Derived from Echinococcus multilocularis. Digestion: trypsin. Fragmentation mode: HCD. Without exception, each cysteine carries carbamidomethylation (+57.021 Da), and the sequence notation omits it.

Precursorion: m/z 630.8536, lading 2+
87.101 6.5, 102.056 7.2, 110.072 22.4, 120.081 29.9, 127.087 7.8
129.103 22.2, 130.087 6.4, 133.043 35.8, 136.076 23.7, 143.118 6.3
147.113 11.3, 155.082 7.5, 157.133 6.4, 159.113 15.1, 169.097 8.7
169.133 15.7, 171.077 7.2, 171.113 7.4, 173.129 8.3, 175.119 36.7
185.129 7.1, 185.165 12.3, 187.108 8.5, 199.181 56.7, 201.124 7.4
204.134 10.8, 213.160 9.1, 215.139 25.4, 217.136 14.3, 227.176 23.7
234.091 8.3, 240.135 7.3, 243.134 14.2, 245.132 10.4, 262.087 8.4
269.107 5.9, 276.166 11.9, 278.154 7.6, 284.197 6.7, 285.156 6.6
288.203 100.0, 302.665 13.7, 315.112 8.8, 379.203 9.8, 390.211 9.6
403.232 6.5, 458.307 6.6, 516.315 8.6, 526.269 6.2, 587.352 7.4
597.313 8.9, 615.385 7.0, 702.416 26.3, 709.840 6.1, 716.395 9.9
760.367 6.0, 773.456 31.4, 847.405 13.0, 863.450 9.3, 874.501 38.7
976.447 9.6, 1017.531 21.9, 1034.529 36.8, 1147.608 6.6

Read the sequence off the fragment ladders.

A neutral mass of 1259.693 Da follows from the precursor at m/z 630.8536 with charge 2+.

The y series goes from the C-terminus, and its starting value is water plus a proton (19.018):
y1 175.119: +156.101 = R
y2 288.203: +113.084 = L/I
y3 403.232: +115.029 = D
y4 516.315: +113.083 = L/I
y5 615.385: +99.070 = V
y6 702.416: +87.031 = S
y7 773.456: +71.040 = A
y8 874.501: +101.045 = T
y9 1034.529: +160.028 = C(+57.02)
y10 1147.608: +113.079 = L/I
Delta (MH+ - last y): 113.09 = L/I

The matching peptide is ILCTASVLDIR; 1259.691 Da is its calculated mass. The mass differences alone cannot distinguish L from I.

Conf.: almost certain, 99%
Fragment ions: 133.043 (immonium C(cam)), 175.119 (y1), 199.181 (a2), 227.176 (b2), 288.203 (y2), 403.232 (y3), 516.315 (y4), 615.385 (y5), 702.416 (y6), 773.456 (y7), 874.501 (y8), 1034.529 (y9), 1147.608 (y10)